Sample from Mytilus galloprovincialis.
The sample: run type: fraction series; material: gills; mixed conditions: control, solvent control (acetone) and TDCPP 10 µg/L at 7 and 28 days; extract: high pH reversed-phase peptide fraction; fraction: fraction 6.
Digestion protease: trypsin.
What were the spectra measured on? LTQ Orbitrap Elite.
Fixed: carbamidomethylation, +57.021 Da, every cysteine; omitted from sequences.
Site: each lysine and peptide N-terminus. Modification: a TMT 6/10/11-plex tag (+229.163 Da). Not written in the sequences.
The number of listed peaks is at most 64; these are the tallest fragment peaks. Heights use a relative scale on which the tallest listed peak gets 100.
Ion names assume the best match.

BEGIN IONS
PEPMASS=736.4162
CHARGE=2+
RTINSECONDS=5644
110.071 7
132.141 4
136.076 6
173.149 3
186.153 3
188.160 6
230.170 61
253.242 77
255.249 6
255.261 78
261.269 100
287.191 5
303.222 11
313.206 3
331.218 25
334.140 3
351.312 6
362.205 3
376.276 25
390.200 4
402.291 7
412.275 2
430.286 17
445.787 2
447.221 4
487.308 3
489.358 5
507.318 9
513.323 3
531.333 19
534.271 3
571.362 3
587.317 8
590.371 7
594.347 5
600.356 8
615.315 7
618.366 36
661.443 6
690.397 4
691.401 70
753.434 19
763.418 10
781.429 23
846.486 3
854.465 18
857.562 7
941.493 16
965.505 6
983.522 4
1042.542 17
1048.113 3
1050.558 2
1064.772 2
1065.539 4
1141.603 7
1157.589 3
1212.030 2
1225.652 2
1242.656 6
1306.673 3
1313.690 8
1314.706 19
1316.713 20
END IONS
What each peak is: y1 +K at 376.28, y2 +M at 507.32, y3 +S at 594.35, y4 +P at 691.40, y5 +Y at 854.47, y6 +S at 941.49, y7 +T at 1042.54, y8 +V at 1141.60, b1 +T at 331.22, b2 +V at 430.29, b3 +T at 531.33, b4 +S at 618.37, b5 +Y at 781.43, b7 +PS at 965.51, b2-H2O at 412.28, b3-H2O at 513.32, b4-H2O at 600.36, b5-H2O at 763.42, a1 at 303.22, a2 at 402.29, a4 at 590.37, a5 at 753.43, immonium Y at 136.08, whole tag at 230.17
Likeliest peptide: TVTSYPSMK [0.99]
Formula: C60[13C]8H112N12[15N]2O19S
Calculated monoisotopic mass: 1470.8158 Da
Precursor error: +1.4 ppm
Explained intensity: 49%
Bonds covered: 8 of 8
Protein's organism: Mytilus galloprovincialis
Precursor neutral mass: 1470.818 Da